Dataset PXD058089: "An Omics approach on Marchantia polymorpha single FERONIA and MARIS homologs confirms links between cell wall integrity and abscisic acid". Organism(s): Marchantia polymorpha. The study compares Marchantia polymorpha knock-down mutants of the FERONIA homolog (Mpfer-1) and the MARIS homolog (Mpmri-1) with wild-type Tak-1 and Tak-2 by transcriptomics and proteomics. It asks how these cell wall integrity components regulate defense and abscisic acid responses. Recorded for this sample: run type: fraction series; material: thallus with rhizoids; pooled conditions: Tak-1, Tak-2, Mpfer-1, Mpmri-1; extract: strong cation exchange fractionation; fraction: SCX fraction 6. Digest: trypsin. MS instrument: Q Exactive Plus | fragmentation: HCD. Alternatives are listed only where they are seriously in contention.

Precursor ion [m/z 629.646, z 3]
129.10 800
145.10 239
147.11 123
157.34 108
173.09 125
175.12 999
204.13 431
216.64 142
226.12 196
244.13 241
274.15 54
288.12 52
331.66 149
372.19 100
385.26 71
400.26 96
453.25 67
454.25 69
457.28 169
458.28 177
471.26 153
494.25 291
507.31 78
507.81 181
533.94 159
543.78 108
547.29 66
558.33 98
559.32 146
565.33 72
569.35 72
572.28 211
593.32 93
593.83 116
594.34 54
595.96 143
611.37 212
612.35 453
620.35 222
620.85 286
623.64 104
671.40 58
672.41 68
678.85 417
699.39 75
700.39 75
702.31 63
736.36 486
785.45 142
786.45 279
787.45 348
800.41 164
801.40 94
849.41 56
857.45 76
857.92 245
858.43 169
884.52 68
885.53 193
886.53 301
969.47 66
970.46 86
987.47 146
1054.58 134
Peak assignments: 175.12 [y1 +R]; 216.64 [y3 2+ +TR]; 547.29 [y4 +D]; 274.15 [y4 2+]; 331.66 [y5 2+ +D]; 987.47 [y8 +PLD]; 494.25 [y8 2+]; 543.78 [y9 2+ +V]; 593.32 [y10 2+ +V]; 678.85 [y12 2+ +GN]; 736.36 [y13 2+ +D]; 800.41 [y14 2+ +K]; 533.94 [y14 3+]; 857.92 [y15 2+ +D]; 572.28 [y15 3+]; 595.96 [y16 3+ +A]; 173.09 [b2 +TA]; 288.12 [b3 +D]; 702.31 [b7]; 969.47 [y8-H2O]; 970.46 [y8-NH3]; 849.41 [y15-NH3 2+]; 145.10 [a2]; 623.64 [precursor-H2O 3+]
What it could be:
- TADKDGNVVPLDDDTRR, probability 99%
Formula: C76H127N25O31
Backbone bonds with an ion: 12 of 16
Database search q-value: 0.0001
Stretches of unproven order: G6-N7, P10-D12, T15-R16
Likely interfering peptide: AGDKVNLTGPVGK, 2+, precursor 628.35. Ions: 147.11 [y1]; 204.13 [y2]; 372.19 [b4]; 400.26 [y4]; 457.28 [y5]; 471.26 [b5]; 558.33 [y6]; 785.45 [y8]; 884.52 [y9]